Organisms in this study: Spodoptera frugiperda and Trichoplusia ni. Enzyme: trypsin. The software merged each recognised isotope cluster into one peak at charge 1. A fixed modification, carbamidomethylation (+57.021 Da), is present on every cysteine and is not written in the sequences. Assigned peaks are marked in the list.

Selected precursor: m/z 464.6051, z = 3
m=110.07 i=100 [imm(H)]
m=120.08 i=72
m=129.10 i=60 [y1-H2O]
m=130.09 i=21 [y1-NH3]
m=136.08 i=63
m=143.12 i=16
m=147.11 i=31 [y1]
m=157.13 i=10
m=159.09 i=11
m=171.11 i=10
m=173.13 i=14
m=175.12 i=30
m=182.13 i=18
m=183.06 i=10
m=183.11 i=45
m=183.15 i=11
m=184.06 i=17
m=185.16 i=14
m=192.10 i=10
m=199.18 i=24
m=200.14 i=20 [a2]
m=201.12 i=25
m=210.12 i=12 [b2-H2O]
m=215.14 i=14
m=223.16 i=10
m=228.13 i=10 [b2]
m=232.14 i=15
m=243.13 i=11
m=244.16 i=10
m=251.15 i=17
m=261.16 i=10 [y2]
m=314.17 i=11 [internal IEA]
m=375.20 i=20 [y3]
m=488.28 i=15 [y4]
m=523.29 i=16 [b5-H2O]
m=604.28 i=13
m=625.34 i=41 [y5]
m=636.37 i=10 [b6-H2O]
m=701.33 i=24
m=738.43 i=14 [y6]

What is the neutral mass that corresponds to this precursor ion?
1390.793 Da = 3 × (m/z − 1.00728).

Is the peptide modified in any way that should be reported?
None.

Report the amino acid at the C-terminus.
K, that is, lysine.

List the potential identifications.
QVIEALIHINNK [99%]

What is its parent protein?
Serine/threonine-protein kinase TOR (LOC118271657, A0A2H1WT43, Spodoptera frugiperda), residues 1352 to 1363; the same sequence is also encoded elsewhere (other genes: 1).

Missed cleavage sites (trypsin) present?
Zero.

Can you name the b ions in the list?
b2.